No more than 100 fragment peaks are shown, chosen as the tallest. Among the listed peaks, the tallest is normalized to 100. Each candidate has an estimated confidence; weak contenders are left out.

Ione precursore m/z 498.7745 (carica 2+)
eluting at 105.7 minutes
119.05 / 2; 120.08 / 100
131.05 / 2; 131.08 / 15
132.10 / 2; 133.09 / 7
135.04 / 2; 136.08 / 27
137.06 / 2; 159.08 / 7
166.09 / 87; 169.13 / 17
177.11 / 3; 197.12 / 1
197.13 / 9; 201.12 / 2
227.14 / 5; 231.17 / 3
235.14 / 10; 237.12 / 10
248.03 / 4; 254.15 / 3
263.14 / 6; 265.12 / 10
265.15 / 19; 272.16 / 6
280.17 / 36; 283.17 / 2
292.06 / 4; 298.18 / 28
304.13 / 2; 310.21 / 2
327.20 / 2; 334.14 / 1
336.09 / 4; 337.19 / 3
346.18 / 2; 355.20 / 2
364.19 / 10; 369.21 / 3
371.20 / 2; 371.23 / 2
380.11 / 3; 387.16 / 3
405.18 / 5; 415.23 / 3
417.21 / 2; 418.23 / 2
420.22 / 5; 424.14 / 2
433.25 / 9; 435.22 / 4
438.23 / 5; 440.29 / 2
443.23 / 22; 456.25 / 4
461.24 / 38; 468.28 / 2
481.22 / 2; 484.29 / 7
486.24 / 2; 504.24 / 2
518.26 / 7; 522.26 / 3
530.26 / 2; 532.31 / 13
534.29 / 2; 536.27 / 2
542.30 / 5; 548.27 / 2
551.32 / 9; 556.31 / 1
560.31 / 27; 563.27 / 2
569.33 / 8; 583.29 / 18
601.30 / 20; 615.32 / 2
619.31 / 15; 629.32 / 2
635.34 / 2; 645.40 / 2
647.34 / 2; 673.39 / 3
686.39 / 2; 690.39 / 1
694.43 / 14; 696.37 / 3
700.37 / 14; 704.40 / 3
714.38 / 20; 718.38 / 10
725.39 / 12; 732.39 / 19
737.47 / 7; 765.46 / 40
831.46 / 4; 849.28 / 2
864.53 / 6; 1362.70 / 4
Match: SAIPVTYVF - confident
Modified residues: none
Monoisotopic mass: 995.5328 Da
Backbone bonds with an ion: 7 of 8
From protein: Transmembrane 6 superfamily member 1 (TM6SF1, Q9BZW5)
Position in protein: 15-23
Taxon: Homo sapiens
Peak annotations:
166.09 → y1+
265.15 → y2+
725.39 → y6+
159.08 → b2+
272.16 → b3+
369.21 → b4+
468.28 → b5+
569.33 → b6+
732.39 → b7+
831.46 → b8+
254.15 → b3-H2O+
551.32 → b6-H2O+
714.38 → b7-H2O+
131.08 → a2+
440.29 → a5+
704.40 → a7+
280.17 → internal-PVT-H2O
298.18 → internal-PVT
310.21 → internal-IPV
346.18 → internal-VTY-H2O
364.19 → internal-VTY
461.24 → internal-PVTY
560.31 → internal-PVTYV
120.08 → imm(F)
136.08 → imm(Y)

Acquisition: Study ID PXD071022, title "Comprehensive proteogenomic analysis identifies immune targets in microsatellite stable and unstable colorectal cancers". Taxonomy: Homo sapiens. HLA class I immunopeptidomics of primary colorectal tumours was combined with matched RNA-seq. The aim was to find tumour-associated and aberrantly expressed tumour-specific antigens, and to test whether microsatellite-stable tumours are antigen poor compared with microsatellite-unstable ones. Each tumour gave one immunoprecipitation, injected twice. The sample: material: primary tumor tissue (colon); clinical group: colorectal adenocarcinoma; extract: HLA class I peptides (W6/32 immunoprecipitation). No digest: the peptides were measured without adding a protease. The instrument in this experiment was Orbitrap Ascend.